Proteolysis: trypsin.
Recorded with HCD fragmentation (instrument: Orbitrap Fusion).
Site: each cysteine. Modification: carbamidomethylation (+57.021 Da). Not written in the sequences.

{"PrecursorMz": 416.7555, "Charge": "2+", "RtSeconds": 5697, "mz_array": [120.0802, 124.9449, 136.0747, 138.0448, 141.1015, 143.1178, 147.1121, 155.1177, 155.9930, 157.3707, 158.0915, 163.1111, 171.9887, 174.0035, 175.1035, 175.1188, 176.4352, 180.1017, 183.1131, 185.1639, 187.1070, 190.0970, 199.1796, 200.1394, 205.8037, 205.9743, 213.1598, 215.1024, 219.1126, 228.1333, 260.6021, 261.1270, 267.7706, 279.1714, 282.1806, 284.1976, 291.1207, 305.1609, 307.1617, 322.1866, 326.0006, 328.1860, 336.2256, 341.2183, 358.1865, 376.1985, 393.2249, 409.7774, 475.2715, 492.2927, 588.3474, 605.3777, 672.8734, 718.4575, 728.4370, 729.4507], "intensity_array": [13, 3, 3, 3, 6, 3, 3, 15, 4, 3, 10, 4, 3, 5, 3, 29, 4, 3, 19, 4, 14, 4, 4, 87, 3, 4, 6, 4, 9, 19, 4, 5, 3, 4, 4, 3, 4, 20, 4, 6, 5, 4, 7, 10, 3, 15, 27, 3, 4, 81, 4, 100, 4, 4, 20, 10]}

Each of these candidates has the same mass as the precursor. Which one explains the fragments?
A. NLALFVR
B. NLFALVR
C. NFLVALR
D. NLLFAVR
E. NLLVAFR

The peptide is NLLVAFR (E).

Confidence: 0.99
Fragment matches:
y1+	175.12
y2+	322.19
y3+	393.22
y4+	492.29
y5+	605.38
y6+	718.46
b2+	228.13
b3+	341.22
y1-NH3+	158.09
y2-NH3+	305.16
y3-NH3+	376.20
y4-NH3+	475.27
y5-NH3+	588.35
a2+	200.14
int(LV-CO)	185.16
int(LV)	213.16
int(AF)	219.11
int(LVA)	284.20
imm(F)	120.08